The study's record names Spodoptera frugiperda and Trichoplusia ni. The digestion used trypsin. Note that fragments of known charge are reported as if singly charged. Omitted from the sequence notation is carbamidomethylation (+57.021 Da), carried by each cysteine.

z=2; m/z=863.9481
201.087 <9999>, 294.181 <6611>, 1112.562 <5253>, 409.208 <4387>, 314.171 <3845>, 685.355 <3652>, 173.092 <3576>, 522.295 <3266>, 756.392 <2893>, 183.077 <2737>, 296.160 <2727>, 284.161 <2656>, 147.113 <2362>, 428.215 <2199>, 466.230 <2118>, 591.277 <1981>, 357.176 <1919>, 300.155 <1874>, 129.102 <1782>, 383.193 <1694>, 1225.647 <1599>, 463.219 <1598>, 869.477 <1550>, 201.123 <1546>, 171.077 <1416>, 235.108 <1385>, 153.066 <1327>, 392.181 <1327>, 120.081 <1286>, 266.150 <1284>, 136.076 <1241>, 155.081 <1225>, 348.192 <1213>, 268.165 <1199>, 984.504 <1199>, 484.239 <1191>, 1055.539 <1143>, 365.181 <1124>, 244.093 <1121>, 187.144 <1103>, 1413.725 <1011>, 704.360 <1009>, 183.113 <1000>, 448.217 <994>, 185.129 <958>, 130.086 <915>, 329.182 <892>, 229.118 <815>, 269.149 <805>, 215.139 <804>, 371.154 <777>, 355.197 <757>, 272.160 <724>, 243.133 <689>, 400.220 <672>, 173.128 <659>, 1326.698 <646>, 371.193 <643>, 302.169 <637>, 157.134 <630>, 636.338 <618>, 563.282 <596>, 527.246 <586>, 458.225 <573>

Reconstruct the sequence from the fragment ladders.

The uncharged mass of the precursor at m/z 863.9481 (2+) is 1725.882 Da.

y ladder, read from the C-terminal end, beginning with water plus a proton (19.018):
y1 147.113: +128.095 = K
y2 294.181: +147.068 = F
y3 409.208: +115.027 = D
y4 522.295: +113.087 = L/I
y5 685.355: +163.060 = Y
y6 756.392: +71.037 = A
y7 869.477: +113.085 = L/I
y8 984.504: +115.027 = D
y9 1055.539: +71.035 = A
y10 1112.562: +57.023 = G
y11 1225.647: +113.085 = L/I
y12 1326.698: +101.051 = T
y13 1413.725: +87.027 = S
Taking the last y ion from MH+ leaves 313.16 = residues not identified by this step

Take a proton (1.007) as the start and read the b series from the N-terminus:
b2 201.087: +200.080 = a gap consistent with A + E
b3 314.171: +113.084 = L/I

That gives [200.080]LSTLGADLAYLDFK; these steps do not settle the rest. Mass does not tell L from I, so L stands for either.

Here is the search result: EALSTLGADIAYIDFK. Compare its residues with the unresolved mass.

- EA: calculated 200.080, observed 200.080
Its calculated mass is 1725.883 Da, and the precursor gives 1725.882.

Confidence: 0.99
Assignments: 120.081 -> imm(F); 129.102 -> y1-H2O; 130.086 -> y1-NH3; 136.076 -> imm(Y); 147.113 -> y1; 157.134 -> AL-CO internal; 173.092 -> a2; 173.128 -> LS-CO internal; 183.077 -> b2-H2O; 183.113 -> LS-H2O internal; 185.129 -> AL internal; 187.144 -> TL-CO internal; 201.087 -> b2; 201.123 -> LS internal; 215.139 -> TL internal; 229.118 -> DI internal; 235.108 -> AY internal; 244.093 -> GAD internal; 272.160 -> ALS internal; 284.161 -> LST-H2O internal; 294.181 -> y2; 296.160 -> b3-H2O; 300.155 -> ADI internal; 302.169 -> LST internal; 314.171 -> b3; 348.192 -> IAY internal; 357.176 -> LGAD internal; 371.193 -> ADIA internal; 383.193 -> b4-H2O; 392.181 -> y3-NH3; 409.208 -> y3; 463.219 -> DIAY internal; 484.239 -> b5-H2O; 522.295 -> y4; 685.355 -> y5; 756.392 -> y6; 869.477 -> y7; 984.504 -> y8; 1055.539 -> y9; 1112.562 -> y10; 1225.647 -> y11; 1326.698 -> y12; 1413.725 -> y13